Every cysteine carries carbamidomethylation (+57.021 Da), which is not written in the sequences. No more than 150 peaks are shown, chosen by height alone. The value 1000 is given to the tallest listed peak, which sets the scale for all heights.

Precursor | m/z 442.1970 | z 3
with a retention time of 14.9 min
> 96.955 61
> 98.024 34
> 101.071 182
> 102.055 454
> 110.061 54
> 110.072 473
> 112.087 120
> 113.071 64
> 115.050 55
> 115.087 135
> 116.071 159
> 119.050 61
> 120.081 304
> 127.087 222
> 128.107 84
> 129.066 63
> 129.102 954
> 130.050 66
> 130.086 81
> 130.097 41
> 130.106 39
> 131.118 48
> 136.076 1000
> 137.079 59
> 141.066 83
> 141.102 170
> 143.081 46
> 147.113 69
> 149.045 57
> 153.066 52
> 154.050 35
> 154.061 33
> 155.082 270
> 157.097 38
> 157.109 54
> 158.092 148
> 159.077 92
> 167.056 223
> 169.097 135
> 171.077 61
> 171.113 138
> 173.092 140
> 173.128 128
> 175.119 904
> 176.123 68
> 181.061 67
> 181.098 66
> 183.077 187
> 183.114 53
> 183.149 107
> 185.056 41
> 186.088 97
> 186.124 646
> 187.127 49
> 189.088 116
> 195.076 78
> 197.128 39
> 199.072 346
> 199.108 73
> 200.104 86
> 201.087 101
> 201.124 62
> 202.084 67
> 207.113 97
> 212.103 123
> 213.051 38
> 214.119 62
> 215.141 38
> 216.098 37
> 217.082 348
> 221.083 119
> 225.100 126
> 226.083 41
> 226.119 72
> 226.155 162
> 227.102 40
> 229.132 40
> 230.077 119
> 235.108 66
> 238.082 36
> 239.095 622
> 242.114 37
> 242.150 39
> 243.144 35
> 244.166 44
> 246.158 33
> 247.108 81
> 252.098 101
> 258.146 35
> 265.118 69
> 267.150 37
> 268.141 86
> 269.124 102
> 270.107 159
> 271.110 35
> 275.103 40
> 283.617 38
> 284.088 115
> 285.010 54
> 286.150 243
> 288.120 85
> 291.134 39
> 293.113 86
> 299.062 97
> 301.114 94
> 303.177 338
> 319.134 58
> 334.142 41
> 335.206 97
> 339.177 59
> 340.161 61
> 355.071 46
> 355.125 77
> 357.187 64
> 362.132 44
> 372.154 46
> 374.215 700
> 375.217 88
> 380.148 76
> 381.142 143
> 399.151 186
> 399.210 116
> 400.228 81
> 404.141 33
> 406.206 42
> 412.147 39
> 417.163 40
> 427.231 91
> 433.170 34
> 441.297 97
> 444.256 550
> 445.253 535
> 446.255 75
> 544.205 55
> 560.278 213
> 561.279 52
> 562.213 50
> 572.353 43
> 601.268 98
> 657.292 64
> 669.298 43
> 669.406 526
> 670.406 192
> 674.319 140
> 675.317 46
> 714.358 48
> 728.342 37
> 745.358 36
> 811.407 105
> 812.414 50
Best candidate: EASEYANDAAQR (firm, 99%)
Modifications: none
Chemical formula: C53H81N17O23
Calculated mass: 1323.5691 Da
Error: +0.0 ppm
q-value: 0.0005
Precursor neutral mass: 1323.569 Da
Fragment ions: y1+ 175.119, y2+ 303.177, y3+ 374.215, y4+ 445.253, y5+ 560.278, y6+ 674.319, y7+ 745.358, b2+ 201.087, b3+ 288.120, b4+ 417.163, y1-H2O+ 157.109, y1-NH3+ 158.092, y2-NH3+ 286.150, y3-NH3+ 357.187, y6-NH3+ 657.292, b2-H2O+ 183.077, b3-H2O+ 270.107, b4-H2O+ 399.151, b5-H2O+ 562.213, a1+ 102.055, a2+ 173.092, internal AND 301.114, internal SEY-H2O 362.132, internal ANDA 372.154, internal SEY 380.148, immonium Q 101.071, immonium R-NH3 112.087, immonium Y 136.076, immonium Y M+1 137.079, y1+ M+1 176.123, b3-H2O+ M+1 271.110, y3+ M+1 375.217, y4+ M+1 446.255, y5+ M+1 561.279, y6+ M+1 675.317

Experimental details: Digest: trypsin. The data were collected using HCD fragmentation.